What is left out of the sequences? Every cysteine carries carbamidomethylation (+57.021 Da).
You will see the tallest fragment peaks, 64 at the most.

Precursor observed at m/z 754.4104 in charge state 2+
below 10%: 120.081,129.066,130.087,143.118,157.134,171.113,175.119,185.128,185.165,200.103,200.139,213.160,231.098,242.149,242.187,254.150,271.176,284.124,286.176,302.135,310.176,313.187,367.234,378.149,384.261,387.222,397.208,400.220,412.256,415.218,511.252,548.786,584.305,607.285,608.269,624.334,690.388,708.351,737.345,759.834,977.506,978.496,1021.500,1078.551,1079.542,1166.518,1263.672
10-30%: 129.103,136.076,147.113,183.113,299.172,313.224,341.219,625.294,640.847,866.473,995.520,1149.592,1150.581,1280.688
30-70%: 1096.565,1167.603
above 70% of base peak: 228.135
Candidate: GAVLATELKNNSYK
Match probability: 50%
Close rivals: GAVIATELKNNSYK (confidence 50%)
Leucine and isoleucine cannot be told apart here.
Peak labels (best match): {"129.066": "b2", "129.103": "y1-H2O", "130.087": "y1-NH3", "136.076": "imm. Y", "143.118": "internal AV-CO", "147.113": "y1", "157.134": "internal LA-CO", "171.113": "internal AV", "185.128": "internal LA", "185.165": "internal VL-CO", "200.139": "a3", "213.160": "internal VL", "228.135": "b3", "231.098": "internal TE", "242.187": "internal LK", "284.124": "internal ATE-H2O", "286.176": "internal LAT", "302.135": "internal ATE", "310.176": "y2", "313.224": "a4", "341.219": "b4", "384.261": "a5", "397.208": "y3", "412.256": "b5", "415.218": "internal LATE", "511.252": "y4", "548.786": "y9 2+", "584.305": "y10 2+", "607.285": "y5-H2O", "608.269": "y5-NH3", "624.334": "b7-H2O", "625.294": "y5", "640.847": "y11 2+", "866.473": "y7", "977.506": "y8-H2O", "978.496": "y8-NH3", "995.520": "y8", "1078.551": "y9-H2O", "1079.542": "y9-NH3", "1096.565": "y9", "1149.592": "y10-H2O", "1150.581": "y10-NH3", "1167.603": "y10", "1280.688": "y11"}

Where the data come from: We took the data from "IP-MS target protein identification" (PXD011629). Sample conditions: material: SDS-PAGE gel band of immunoprecipitate; treatment: immunoprecipitation with monoclonal antibody; extract: antibody pull-down, in-gel digest. Protease used: trypsin. The spectra were recorded with HCD fragmentation.